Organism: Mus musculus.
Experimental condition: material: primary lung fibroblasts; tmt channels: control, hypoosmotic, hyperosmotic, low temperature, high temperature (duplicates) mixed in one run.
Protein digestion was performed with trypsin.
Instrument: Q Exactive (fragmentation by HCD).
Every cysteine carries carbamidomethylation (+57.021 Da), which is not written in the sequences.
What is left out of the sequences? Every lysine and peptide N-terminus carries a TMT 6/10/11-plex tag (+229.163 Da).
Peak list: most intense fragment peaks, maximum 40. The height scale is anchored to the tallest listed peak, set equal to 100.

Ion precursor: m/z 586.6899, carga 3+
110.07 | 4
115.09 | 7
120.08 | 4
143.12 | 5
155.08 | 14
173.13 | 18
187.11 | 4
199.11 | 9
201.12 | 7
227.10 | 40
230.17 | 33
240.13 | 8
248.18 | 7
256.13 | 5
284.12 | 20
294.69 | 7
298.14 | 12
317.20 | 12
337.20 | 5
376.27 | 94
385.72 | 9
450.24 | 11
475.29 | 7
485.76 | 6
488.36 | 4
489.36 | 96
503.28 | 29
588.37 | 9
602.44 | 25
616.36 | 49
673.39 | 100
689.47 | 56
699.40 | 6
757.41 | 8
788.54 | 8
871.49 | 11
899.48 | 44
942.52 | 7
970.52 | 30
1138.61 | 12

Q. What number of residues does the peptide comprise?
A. The peptide has 12 residues.

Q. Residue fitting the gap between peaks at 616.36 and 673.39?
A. The gap is 57.03, which matches glycine (G), residue mass 57.02.

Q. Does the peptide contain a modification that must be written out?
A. No, there is none to report.

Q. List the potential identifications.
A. SWLGPEAVSLLK, probability 0.99

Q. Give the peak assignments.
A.
ion	m/z
b4+	673.39
y2+	489.36
y1+	376.27
y4+	689.47
b3+	616.36
b6+	899.48
int. PE	227.10
intact tag	230.17
b7+	970.52
b2+	503.28
y3+	602.44
int. GPE	284.12
int. SL-CO	173.13
int. GP	155.08
int. PEA	298.14
b1+	317.20
b9-H2O+	1138.61
a6+	871.49
a3+	588.37
int. PE-CO	199.11
y5+	788.54
a2+	475.29
int. SL	201.12
a7+	942.52
int. VS	187.11

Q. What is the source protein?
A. Motile sperm domain-containing protein 2 (Mospd2, Q9CWP6), residues 200 to 211.